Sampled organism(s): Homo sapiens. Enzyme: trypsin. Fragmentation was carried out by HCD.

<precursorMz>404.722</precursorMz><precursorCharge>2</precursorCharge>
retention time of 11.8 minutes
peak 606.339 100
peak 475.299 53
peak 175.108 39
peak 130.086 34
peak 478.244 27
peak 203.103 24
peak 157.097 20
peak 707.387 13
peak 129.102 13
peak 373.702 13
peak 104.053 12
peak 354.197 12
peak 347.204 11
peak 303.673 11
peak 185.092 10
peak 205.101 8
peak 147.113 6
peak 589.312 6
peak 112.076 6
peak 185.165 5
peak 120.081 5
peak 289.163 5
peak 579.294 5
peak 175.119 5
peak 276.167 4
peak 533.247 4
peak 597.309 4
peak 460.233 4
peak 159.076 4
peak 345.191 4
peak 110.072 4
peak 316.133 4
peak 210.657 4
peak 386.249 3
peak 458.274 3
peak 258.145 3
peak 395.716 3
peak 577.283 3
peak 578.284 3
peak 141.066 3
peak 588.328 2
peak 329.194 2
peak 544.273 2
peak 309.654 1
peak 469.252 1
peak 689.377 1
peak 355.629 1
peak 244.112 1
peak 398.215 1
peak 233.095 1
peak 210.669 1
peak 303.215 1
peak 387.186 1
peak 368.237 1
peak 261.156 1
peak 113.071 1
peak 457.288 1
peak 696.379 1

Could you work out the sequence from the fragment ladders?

The neutral mass of the precursor (m/z 404.722, 2+) is 807.429 Da.

The y series is read from the C-terminus and starts from water plus a proton (19.018):
y1 147.113: +128.095 = K
y2 303.215: +156.102 = R
y4 475.299: +172.084 = maybe A + T; order not shown
y5 606.339: +131.040 = M
y6 707.387: +101.048 = T
From the final y ion to the full peptide (MH+): 101.05 = T

These steps get as far as TTM<gap 172.084>RK, leaving the gaps open.

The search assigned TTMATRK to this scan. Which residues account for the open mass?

AT accounts for the 172.084 gap (calc. 172.085).
Whole peptide: calculated 807.427 Da, measured 807.429.

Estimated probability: 0.99
Peak assignments: M immonium (104.053); y1-H2O (129.102); y1-NH3 (130.086); y1 (147.113); a2 (175.108); b2-H2O (185.092); b2 (203.103); int(TM-CO) (205.101); int(TM) (233.095); y2 (303.215); y5²⁺ (303.673); b3-H2O (316.133); int(ATR) (329.194); y6-H2O²⁺ (345.191); y6²⁺ (354.197); y3-H2O (386.249); prec-H2O²⁺ (395.716); y4-H2O (457.288); y4-NH3 (458.274); int(MATR) (460.233); y4 (475.299); y5-H2O (588.328); y5-NH3 (589.312); y5 (606.339); y6-H2O (689.377); y6 (707.387)